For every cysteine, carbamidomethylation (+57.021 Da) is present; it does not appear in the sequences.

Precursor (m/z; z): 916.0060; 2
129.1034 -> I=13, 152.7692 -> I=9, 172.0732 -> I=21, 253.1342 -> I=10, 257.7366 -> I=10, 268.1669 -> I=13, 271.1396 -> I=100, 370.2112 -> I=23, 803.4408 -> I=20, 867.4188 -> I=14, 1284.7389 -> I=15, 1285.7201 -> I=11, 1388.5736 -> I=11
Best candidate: NGVVLPAVITPFDTIM(+15.99)K, 0.90
Calculated monoisotopic mass: 1829.9961 Da | Error: +0.7 ppm | Share of listed intensity explained: 72% | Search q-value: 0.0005 | Species: Streptococcus pneumoniae | Neutral mass: 1829.997 Da | Stretches of unproven order: N1-G2, L5-T10, P11-K17
Peak assignments: 129.1034 y1-H2O | 172.0732 b2 | 253.1342 b3-H2O | 268.1669 int(PAV) | 271.1396 b3 | 370.2112 b4 | 867.4188 y7

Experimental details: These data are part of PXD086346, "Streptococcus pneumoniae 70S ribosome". The sample was prepared from Streptococcus pneumoniae TIGR4. Digestion protease: trypsin. The experiment used Q Exactive HF as its mass spectrometer.